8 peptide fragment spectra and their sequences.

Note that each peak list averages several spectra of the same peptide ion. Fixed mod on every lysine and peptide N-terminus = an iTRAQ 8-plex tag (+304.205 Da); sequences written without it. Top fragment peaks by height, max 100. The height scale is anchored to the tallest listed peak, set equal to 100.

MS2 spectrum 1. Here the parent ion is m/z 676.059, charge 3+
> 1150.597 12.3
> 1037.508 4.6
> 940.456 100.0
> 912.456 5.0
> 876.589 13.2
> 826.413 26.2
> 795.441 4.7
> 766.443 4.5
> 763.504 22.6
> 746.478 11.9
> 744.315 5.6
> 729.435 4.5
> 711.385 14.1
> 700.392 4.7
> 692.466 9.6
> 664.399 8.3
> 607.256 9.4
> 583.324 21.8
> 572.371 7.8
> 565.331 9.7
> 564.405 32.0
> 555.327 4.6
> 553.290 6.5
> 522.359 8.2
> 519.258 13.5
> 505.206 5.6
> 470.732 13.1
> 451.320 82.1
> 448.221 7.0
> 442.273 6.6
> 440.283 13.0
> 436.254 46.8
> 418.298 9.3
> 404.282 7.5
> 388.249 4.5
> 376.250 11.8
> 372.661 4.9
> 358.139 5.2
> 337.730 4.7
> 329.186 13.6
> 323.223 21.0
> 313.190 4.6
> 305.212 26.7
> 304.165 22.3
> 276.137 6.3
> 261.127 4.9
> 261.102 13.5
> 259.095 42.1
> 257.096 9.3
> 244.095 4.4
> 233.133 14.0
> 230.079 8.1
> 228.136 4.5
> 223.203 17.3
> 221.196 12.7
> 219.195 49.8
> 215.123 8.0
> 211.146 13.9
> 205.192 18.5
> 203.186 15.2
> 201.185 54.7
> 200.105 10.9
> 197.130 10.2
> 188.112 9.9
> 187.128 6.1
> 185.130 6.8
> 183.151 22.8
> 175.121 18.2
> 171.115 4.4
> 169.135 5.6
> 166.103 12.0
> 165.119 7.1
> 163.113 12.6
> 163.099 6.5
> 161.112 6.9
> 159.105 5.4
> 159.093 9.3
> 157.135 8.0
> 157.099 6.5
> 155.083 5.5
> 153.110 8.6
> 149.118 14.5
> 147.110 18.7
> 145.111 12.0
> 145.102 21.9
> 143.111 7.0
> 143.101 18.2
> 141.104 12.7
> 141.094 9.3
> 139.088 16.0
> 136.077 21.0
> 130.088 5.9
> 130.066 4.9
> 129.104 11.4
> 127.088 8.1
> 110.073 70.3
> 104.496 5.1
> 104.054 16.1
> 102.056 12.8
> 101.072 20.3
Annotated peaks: y1 (451.320) | y2 (564.405) | y3 (692.466) | y4 (763.504) | y5 (876.589) | b1 (436.254) | b2 (583.324) | b3 (711.385) | b4 (826.413) | b5 (940.456) | b6 (1037.508) | b7 (1150.597) | y4-NH3 (746.478) | a2 (555.327) | a5 (912.456) | int(LAQ) (313.190) | int(QDN) (358.139) | int(FQDN) (505.206) | immonium Q (101.072) | immonium M (104.054) | intact tag (305.212)
Candidates:
#1 MFQDNPLLAQLK	99%
Modifications: only the fixed ones
Calculated mass: 2025.1542 Da
Share of listed intensity explained: 33%
Protein match: Exoribonuclease 2 (rnb, P30850)
Protein positions: 1-12

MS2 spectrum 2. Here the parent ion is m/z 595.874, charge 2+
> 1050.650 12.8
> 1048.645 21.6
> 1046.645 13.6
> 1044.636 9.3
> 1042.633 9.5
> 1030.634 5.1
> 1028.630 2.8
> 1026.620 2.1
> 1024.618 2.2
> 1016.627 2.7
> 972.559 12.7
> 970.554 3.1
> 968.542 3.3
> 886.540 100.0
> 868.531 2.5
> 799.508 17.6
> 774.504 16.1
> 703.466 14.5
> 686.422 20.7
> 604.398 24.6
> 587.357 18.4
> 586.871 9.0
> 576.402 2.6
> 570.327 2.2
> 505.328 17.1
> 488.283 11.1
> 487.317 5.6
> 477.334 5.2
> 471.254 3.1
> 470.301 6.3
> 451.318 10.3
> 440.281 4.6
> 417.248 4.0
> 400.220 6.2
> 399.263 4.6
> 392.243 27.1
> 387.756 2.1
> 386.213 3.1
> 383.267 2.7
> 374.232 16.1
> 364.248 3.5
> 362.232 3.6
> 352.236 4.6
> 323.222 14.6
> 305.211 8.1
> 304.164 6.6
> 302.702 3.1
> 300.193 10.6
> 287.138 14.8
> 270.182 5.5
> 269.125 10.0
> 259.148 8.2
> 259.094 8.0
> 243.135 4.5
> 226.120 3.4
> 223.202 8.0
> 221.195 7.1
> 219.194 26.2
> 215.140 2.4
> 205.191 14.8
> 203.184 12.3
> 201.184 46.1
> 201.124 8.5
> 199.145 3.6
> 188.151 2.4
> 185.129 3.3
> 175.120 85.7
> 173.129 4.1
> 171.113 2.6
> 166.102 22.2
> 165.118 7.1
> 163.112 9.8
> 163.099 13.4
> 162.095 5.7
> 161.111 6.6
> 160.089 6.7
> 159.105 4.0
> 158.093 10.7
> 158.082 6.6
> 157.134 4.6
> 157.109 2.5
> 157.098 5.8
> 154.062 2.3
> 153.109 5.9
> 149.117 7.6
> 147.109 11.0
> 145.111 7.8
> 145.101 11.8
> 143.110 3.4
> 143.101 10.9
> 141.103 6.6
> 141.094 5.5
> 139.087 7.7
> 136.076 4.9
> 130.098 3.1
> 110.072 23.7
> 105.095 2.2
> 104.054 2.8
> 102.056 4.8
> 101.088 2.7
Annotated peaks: y1 (175.120) | y2 (304.164) | y3 (417.248) | y4 (488.283) | y5 (587.357) | y6 (686.422) | y7 (799.508) | b1 (392.243) | b2 (505.328) | b3 (604.398) | b4 (703.466) | b5 (774.504) | b7 (1016.627) | y1-H2O (157.109) | y1-NH3 (158.093) | y2-NH3 (287.138) | y3-NH3 (400.220) | y4-NH3 (471.254) | y5-NH3 (570.327) | b2-H2O (487.317) | a1 (364.248) | a2 (477.334) | a3 (576.402) | p-H2O++ (586.871) | int(VVA) (270.182) | int(IVVA) (383.267) | immonium E (102.056) | intact tag (305.211)
Candidates:
#1 SIVVAIER	99%
Modifications: only the fixed ones
Calculated mass: 1189.7337 Da
Share of listed intensity explained: 34%
Protein match: Small ribosomal subunit protein uS17 (rpsQ, P0AG63)
Protein positions: 20-27

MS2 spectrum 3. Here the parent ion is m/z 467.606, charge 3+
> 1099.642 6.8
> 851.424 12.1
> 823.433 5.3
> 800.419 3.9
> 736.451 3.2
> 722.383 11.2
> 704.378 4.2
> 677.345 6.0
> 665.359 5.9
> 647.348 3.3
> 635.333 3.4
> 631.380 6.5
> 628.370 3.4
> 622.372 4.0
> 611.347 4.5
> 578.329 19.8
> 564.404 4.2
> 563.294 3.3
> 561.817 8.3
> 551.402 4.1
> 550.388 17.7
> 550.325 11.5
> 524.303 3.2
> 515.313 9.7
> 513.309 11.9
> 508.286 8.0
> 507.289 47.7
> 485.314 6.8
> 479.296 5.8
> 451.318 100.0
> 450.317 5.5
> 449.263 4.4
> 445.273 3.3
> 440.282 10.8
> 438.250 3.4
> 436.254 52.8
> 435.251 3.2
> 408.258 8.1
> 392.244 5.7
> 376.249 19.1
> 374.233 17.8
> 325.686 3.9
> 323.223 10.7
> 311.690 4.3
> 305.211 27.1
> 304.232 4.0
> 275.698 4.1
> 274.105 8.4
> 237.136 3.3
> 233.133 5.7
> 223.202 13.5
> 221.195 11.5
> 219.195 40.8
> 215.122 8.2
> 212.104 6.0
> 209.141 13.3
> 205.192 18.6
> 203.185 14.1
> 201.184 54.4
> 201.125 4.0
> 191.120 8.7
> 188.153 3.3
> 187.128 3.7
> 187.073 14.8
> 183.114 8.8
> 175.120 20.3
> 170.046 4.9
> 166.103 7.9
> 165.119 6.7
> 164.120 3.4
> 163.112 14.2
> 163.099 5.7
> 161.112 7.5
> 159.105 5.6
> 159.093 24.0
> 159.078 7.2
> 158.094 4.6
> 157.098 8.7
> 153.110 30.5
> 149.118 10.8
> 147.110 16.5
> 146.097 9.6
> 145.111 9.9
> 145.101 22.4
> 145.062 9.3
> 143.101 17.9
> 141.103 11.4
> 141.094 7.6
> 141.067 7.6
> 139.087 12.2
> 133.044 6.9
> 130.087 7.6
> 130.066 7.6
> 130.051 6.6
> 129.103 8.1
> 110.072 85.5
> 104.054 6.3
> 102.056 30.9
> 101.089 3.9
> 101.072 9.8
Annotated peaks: y1 (451.318) | y2 (550.388) | y2++ (275.698) | y4 (736.451) | b1 (436.254) | b2 (507.289) | b3 (578.329) | b4 (665.359) | b5 (722.383) | b6 (851.424) | b4-H2O (647.348) | b5-H2O (704.378) | a1 (408.258) | a2 (479.296) | a6 (823.433) | int(SGE) (274.105) | immonium E (102.056) | immonium M (104.054) | intact tag (305.211) | b2 iso1 (508.286)
Candidates:
#1 MAASGEVK	99%
Modifications: only the fixed ones
Calculated mass: 1399.7955 Da
Share of listed intensity explained: 31%
Protein match: CTP synthase (pyrG, P0A7E5)
Protein positions: 180-187

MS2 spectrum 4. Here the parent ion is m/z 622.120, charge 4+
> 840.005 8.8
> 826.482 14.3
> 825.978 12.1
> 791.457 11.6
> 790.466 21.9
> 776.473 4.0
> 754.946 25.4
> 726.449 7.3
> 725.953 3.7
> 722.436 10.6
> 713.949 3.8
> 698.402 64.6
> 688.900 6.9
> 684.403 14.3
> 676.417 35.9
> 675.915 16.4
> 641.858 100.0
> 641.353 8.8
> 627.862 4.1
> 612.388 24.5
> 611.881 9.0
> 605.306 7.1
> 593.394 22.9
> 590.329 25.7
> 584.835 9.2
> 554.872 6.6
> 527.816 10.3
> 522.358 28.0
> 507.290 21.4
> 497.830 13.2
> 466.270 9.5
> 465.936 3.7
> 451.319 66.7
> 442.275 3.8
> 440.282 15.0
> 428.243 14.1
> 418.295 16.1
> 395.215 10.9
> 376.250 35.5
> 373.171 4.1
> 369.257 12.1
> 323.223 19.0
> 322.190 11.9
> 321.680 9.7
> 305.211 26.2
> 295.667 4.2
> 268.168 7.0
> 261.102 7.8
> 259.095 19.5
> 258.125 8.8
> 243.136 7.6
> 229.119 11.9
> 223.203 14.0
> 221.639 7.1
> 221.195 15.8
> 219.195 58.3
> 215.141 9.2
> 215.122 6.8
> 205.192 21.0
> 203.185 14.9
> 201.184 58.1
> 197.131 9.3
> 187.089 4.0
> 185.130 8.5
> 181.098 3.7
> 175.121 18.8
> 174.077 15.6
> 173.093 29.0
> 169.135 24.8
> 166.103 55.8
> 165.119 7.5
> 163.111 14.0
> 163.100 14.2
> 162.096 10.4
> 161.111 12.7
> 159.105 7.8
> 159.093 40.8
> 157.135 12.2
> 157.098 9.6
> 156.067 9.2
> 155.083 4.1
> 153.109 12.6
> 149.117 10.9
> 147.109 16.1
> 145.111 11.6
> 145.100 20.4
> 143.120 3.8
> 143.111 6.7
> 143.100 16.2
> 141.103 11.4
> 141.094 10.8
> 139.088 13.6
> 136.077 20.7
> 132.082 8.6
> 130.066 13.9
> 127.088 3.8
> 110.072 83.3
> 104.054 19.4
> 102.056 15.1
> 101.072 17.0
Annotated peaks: y1 (451.319) | y2 (522.358) | y3 (593.394) | y4 (722.436) | b1++ (369.257) | b4++ (527.816) | b5++ (584.835) | b6++ (641.858) | b7++ (698.402) | b8++ (754.946) | b9++ (790.466) | b10++ (825.978) | immonium E (102.056) | immonium M (104.054) | intact tag (305.211) | b10++ iso1 (826.482)
Candidates:
#1 KEGMNNIIAAIEAAK	99%
Modifications: only the fixed ones
Calculated mass: 2484.4502 Da
Share of listed intensity explained: 27%
Protein match: DNA-binding transcriptional activator EvgA (evgA, P0ACZ4)
Protein positions: 103-117

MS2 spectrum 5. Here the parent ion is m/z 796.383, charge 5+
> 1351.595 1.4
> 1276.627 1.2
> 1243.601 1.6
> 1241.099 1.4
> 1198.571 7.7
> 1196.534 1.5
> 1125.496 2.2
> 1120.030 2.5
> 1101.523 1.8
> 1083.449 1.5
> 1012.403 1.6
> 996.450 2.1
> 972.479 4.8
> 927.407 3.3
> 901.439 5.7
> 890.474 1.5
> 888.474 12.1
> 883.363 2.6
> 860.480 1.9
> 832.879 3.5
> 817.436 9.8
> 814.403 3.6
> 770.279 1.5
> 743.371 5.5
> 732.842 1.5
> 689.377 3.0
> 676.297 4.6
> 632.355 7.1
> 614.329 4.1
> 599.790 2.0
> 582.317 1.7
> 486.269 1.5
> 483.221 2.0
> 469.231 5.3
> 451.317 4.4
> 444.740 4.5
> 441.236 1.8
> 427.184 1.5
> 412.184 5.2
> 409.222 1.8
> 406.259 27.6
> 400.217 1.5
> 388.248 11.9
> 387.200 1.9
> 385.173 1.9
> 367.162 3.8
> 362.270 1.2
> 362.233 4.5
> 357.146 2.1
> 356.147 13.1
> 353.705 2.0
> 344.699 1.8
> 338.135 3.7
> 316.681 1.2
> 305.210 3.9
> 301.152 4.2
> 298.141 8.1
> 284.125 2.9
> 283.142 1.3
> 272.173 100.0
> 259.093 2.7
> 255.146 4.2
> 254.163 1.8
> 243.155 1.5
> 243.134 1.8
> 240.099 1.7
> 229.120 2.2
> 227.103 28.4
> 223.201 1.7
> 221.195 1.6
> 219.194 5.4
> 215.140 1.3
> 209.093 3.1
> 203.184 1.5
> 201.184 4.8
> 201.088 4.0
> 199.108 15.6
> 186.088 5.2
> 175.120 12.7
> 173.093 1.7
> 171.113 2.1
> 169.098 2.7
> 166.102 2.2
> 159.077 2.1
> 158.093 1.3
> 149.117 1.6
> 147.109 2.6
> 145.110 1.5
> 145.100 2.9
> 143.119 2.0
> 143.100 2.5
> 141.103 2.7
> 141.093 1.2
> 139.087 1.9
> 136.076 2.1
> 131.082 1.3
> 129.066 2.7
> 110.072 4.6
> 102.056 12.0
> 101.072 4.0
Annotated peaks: y1 (175.120) | y2 (272.173) | y3 (387.200) | y4 (486.269) | y5 (614.329) | y6 (743.371) | y7 (814.403) | y8 (901.439) | y9 (972.479) | y10 (1101.523) | y11 (1198.571) | y11++ (599.790) | b1 (406.259) | b3 (632.355) | b4 (689.377) | b5 (817.436) | b6 (888.474) | b9 (1243.601) | b17++ (1120.030) | b19++ (1241.099) | b20++ (1276.627) | y1-NH3 (158.093) | y2-H2O (254.163) | y2-NH3 (255.146) | a6 (860.480) | int(AS-CO) (131.082) | int(AP-CO) (141.103) | int(AV-CO) (143.119) | int(AS) (159.077) | int(AP) (169.098) | int(AV) (171.113) | int(EA-CO) (173.093) | int(GQ) (186.088) | int(PE-CO) (199.108) | int(EA) (201.088) | int(PE-H2O) (209.093) | int(EI-CO) (215.140) | int(PE) (227.103) | int(VE) (229.120) | int(EI) (243.134) | int(EE) (259.093) | int(PEG) (284.125) | int(APE) (298.141) | int(PEE-H2O) (338.135) | int(PEE) (356.147) | int(PEAS) (385.173) | int(PEGQ) (412.184) | int(APEE) (427.184) | int(PEEI) (469.231) | int(PEGQA) (483.221) | int(PEEII) (582.317) | immonium Q (101.072) | immonium E (102.056) | immonium H (110.072) | intact tag (305.210) | int(PEE) iso1 (357.146)
Candidates:
#1 TPEGQAPEEIIMDQHEEIEAVEPEASAEQVDPR	99%
Modifications: only the fixed ones
Calculated mass: 3976.8791 Da
Share of listed intensity explained: 77%
Protein match: Protein GrpE (grpE, P09372)
Protein positions: 8-40

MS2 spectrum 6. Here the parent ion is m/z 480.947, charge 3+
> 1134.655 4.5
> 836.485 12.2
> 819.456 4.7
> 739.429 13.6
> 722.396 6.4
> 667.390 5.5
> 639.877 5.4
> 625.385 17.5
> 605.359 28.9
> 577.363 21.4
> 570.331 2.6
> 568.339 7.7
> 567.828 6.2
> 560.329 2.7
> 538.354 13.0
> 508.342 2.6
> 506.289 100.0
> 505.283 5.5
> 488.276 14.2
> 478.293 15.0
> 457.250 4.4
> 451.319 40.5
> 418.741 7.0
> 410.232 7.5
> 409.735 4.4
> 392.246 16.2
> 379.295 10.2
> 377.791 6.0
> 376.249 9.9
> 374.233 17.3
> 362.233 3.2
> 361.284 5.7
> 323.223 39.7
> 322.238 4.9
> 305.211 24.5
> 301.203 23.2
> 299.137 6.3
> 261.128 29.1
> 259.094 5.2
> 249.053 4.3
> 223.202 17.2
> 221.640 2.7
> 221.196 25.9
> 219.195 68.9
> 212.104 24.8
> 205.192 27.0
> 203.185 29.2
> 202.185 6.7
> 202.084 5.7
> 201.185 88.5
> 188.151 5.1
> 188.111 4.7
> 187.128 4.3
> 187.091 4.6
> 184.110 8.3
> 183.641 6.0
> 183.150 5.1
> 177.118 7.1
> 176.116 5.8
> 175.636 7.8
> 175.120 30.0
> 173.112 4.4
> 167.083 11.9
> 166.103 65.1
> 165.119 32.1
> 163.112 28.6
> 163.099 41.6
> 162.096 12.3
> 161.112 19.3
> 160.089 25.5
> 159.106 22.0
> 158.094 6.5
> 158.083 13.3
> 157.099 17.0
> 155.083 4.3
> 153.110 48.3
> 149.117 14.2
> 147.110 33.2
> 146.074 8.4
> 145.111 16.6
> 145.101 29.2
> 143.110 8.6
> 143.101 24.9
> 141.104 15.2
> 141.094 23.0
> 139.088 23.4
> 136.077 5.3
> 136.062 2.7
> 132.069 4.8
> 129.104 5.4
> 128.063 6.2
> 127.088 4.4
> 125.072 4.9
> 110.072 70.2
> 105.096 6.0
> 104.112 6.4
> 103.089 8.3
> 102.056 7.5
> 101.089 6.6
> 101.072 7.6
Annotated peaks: y1 (451.319) | y2 (538.354) | y3 (625.385) | y4 (739.429) | y5 (836.485) | y5++ (418.741) | b1 (392.246) | b2 (506.289) | b3 (605.359) | y4-NH3 (722.396) | y5-NH3 (819.456) | y5-H2O++ (409.735) | y5-NH3++ (410.232) | b2-H2O (488.276) | a2 (478.293) | a3 (577.363) | intact tag (305.211)
Candidates:
#1 SNVPNSSK	99%
Modifications: only the fixed ones
Calculated mass: 1439.8194 Da
Share of listed intensity explained: 21%
Protein match: Guanosine-inosine kinase (gsk, P0AEW6)
Protein positions: 376-383

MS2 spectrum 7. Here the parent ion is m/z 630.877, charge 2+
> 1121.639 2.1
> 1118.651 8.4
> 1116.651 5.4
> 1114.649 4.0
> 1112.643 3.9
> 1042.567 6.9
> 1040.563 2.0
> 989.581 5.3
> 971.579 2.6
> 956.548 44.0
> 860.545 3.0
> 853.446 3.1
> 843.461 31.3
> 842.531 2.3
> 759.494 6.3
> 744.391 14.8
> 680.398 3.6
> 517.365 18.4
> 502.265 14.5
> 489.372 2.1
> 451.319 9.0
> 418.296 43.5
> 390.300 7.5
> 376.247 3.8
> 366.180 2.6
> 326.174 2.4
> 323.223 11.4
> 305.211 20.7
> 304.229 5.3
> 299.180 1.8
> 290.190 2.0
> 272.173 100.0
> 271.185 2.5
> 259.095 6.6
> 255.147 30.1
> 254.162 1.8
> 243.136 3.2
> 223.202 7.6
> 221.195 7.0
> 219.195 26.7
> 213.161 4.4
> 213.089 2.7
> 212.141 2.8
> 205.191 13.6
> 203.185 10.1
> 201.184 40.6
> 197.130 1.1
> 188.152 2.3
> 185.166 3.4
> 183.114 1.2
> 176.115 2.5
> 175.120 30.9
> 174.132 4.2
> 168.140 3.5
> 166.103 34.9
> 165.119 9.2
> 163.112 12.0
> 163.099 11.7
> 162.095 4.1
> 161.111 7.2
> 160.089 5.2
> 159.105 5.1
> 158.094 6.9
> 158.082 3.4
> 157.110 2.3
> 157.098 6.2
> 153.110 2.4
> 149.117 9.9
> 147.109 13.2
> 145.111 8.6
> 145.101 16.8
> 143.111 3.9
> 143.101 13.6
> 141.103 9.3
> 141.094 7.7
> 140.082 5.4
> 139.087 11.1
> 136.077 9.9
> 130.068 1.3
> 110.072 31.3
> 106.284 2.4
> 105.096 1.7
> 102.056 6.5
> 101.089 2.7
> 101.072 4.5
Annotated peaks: y1 (175.120) | y2 (272.173) | y4 (502.265) | y6 (744.391) | y7 (843.461) | b1 (418.296) | b2 (517.365) | b4 (759.494) | b5 (860.545) | b6 (989.581) | y1-H2O (157.110) | y1-NH3 (158.094) | y2-H2O (254.162) | y2-NH3 (255.147) | b5-H2O (842.531) | b6-H2O (971.579) | a1 (390.300) | a2 (489.372) | immonium E (102.056) | intact tag (305.211)
Candidates:
#1 IVLETEPR	99%
Modifications: only the fixed ones
Calculated mass: 1259.7392 Da
Share of listed intensity explained: 40%
Protein match: Exodeoxyribonuclease I (sbcB, P04995)
Protein positions: 382-389

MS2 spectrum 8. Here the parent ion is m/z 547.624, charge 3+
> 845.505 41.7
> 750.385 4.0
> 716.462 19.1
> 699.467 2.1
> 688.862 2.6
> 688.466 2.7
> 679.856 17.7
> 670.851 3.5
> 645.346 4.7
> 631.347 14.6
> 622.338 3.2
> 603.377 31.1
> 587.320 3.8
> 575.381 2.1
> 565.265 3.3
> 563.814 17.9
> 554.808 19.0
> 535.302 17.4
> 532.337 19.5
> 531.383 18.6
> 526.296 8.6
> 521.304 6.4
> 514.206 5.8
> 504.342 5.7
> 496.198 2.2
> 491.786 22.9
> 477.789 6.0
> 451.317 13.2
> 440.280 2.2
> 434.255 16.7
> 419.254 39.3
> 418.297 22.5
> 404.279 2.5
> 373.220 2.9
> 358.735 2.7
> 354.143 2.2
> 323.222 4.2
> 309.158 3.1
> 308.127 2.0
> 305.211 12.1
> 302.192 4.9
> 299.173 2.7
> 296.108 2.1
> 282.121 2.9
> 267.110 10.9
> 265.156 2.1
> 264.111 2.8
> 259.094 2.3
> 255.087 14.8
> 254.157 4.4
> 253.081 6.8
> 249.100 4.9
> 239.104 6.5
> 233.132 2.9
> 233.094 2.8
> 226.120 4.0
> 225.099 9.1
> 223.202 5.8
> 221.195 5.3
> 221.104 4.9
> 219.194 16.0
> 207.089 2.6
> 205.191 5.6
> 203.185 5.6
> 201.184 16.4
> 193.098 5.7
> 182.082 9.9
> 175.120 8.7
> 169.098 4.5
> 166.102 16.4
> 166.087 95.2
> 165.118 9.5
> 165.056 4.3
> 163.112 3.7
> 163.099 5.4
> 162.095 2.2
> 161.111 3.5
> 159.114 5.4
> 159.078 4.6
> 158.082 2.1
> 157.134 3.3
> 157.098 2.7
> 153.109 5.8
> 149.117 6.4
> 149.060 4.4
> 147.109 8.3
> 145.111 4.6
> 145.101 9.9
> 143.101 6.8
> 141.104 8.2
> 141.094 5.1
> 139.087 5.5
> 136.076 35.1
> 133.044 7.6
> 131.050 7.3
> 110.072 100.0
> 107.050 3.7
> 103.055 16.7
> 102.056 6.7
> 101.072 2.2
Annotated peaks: y1 (166.087) | y2 (265.156) | b1 (419.254) | b2 (532.337) | b3 (603.377) | b4 (716.462) | b5 (845.505) | b6++ (491.786) | b7++ (535.302) | b8++ (563.814) | b9++ (645.346) | b10++ (688.862) | b7-H2O++ (526.296) | b8-H2O++ (554.808) | b10-H2O++ (679.856) | a2 (504.342) | a3 (575.381) | a4 (688.466) | int(HS-H2O) (207.089) | int(HS) (225.099) | int(EH-H2O) (249.100) | int(HSG-H2O) (264.111) | int(EH) (267.110) | int(HSG) (282.121) | int(SGY) (308.127) | int(EHS) (354.143) | immonium E (102.056) | immonium H (110.072) | immonium Y (136.076) | intact tag (305.211)
Candidates:
#1 NIAIEHSGYSVF	99%
Modifications: only the fixed ones
Calculated mass: 1639.8513 Da
Share of listed intensity explained: 55%
Protein match: ATP synthase subunit beta (atpD, P0ABB4)
Protein positions: 166-177

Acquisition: Sample source (organism): Escherichia coli. How were the ions fragmented? By HCD.